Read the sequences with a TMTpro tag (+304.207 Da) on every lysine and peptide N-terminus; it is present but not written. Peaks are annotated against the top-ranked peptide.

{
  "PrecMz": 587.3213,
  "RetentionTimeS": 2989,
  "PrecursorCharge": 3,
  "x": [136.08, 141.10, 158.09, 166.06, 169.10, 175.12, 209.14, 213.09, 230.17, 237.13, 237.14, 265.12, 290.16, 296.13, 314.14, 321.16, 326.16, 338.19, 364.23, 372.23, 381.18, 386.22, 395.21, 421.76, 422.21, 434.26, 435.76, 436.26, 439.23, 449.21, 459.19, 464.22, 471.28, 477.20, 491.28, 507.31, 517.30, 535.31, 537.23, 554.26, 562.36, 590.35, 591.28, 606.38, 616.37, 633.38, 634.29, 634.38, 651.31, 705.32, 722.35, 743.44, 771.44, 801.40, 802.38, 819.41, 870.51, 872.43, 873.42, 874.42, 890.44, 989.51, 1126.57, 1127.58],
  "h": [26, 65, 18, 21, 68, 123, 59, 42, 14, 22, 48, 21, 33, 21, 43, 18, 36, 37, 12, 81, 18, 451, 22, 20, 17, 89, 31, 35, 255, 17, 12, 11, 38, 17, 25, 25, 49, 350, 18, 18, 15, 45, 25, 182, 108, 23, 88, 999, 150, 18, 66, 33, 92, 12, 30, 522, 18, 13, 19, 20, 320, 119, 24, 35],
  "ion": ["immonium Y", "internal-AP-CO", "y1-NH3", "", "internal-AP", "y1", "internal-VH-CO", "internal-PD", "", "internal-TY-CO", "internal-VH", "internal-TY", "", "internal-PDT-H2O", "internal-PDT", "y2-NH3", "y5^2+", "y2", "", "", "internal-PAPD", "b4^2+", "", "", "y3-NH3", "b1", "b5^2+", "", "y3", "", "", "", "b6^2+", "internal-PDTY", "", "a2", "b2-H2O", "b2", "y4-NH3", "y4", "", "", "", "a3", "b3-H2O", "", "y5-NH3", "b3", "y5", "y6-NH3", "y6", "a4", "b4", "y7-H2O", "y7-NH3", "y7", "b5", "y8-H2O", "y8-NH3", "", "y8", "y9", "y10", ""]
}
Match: ETVHVAPAPDTYR, probability 99%
Error: +11.1 ppm | Intensity explained: 91% | Backbone bonds with an ion: 12 of 12 | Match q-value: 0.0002 | Protein: Ethanolamine-phosphate phospho-lyase (Etnppl, Q8BWU8) | Protein's organism: Mus musculus | Measured neutral mass: 1758.942 Da | Stretches of unproven order: none

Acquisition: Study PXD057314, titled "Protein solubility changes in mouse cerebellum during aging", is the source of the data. The sample originates from Mus musculus. The study examines how protein solubility in mouse cerebellum changes with age, profiling soluble and insoluble (insolubilome) tissue fractions. Samples were pooled in one 18-plex TMT set, and each run is one basic pH reverse phase fraction of that pooled mix. Proteolytic enzyme: trypsin. Tandem mass spectra were obtained on Orbitrap Exploris 480 by means of HCD fragmentation.